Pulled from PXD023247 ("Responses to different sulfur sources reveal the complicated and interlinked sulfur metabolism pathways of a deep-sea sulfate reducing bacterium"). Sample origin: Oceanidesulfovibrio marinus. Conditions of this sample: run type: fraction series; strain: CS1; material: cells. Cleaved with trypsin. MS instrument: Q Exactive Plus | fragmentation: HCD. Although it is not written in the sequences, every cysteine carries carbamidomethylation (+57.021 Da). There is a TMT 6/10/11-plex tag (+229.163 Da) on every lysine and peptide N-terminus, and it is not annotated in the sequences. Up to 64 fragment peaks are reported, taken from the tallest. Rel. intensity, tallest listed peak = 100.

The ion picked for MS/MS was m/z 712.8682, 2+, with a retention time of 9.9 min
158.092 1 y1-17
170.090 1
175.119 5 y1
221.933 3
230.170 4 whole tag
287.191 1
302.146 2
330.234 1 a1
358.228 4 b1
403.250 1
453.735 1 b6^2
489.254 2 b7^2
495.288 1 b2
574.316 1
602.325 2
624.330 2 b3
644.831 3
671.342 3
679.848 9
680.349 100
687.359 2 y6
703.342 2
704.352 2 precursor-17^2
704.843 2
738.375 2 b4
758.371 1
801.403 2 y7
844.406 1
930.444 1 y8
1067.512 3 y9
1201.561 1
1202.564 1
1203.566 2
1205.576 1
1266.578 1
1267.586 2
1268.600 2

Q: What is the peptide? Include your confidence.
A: QHENPAALCR (0.99)

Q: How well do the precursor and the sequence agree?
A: The deviation from the calculated m/z of 712.8669 is +1.8 ppm.

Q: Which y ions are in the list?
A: y1, y6, y7, y8 and y9.

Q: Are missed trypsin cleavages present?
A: None were missed.